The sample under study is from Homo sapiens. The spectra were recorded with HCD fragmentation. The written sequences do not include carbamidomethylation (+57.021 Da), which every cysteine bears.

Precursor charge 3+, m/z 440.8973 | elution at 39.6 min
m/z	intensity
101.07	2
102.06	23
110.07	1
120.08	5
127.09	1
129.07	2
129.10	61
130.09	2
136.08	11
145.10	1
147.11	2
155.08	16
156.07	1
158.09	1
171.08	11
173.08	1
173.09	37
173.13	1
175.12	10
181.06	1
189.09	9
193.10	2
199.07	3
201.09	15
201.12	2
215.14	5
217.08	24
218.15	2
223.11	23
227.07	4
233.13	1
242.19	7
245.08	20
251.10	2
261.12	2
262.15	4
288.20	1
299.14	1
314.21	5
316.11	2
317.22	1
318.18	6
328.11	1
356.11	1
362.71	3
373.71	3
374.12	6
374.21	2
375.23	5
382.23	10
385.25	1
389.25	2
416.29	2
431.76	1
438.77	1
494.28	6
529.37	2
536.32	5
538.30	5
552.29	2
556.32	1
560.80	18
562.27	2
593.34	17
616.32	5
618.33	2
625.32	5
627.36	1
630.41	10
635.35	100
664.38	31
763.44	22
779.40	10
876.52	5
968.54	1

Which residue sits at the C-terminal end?
R (arginine).

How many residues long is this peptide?
The peptide is 11 residues long.

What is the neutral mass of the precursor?
First m/z − 1.00728, then × 3: 1319.670 Da.

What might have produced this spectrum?
AEDEIKPYISR (almost certain)

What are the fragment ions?
immonium E 102.06 | immonium Y 136.08 | y1-NH3 158.09 | a2 173.09 | internal IS-CO 173.13 | y1 175.12 | b2 201.09 | internal IS 201.12 | internal ED-CO 217.08 | internal ED-H2O 227.07 | internal PY-CO 233.13 | internal IK 242.19 | internal ED 245.08 | internal PY 261.12 | y2 262.15 | b3 316.11 | y5²⁺ 318.18 | internal EDE-H2O 356.11 | y6-NH3²⁺ 373.71 | internal EDE 374.12 | y9³⁺ 374.21 | y3 375.23 | y6²⁺ 382.23 | y7²⁺ 438.77 | y8-H2O²⁺ 494.28 | y4 538.30 | y9-NH3²⁺ 552.29 | y9²⁺ 560.80 | y10-H2O²⁺ 616.32 | y5-NH3 618.33 | y10²⁺ 625.32 | y5 635.35 | y6 763.44 | y7 876.52